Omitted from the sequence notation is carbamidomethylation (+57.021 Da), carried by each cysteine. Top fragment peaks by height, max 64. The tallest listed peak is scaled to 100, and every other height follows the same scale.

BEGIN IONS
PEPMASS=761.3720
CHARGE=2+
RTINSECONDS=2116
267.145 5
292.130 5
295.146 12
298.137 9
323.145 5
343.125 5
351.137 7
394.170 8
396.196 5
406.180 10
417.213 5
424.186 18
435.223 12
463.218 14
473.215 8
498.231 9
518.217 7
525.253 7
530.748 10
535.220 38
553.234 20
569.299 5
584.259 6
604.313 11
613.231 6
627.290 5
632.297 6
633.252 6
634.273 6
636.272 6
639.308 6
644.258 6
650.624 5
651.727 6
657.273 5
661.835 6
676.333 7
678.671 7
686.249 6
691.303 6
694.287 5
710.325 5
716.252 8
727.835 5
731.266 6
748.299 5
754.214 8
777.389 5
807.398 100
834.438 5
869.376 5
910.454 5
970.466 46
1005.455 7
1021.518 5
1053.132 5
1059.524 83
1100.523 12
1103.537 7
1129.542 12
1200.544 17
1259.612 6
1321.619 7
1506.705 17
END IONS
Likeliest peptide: ISDFPEEVEISEK, 90%
PTMs: none | Elemental formula: C67H104N14O26 | Calculated mass: 1520.7246 Da | Error: +3.2 ppm | Bond coverage: 3 of 12 | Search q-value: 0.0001 | Protein: ATP-dependent RNA helicase RhlE (SAMN05444388_105196, A0A1M5P2R2) | Neutral mass: 1520.729 Da | Residues whose order the peaks leave open: I1-S2, D3-F4, P5-E6, E7-K13
Explained peaks: 1059.524 y9+, 463.218 b4+, 435.223 a4+, 298.137 b3-H2O+, 473.215 y8-NH3++, 1321.619 y11+, 417.213 y7++

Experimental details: Sample species: Flavobacterium johnsoniae. Digestion protease: trypsin. Acquisition was done on timsTOF Pro.